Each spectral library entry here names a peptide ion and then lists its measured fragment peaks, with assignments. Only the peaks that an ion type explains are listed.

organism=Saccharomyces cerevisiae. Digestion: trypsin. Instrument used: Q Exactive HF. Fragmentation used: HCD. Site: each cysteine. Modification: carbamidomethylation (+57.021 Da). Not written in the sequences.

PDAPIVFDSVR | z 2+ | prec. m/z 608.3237
120.081 : 1000 = immonium F / 213.087 : 409 = b2 / 175.119 : 323 = y1 / 932.523 : 288 = y8 / 284.124 : 181 = b3 / 722.387 : 164 = y6 / 623.314 : 140 = y5
Confidence: 99%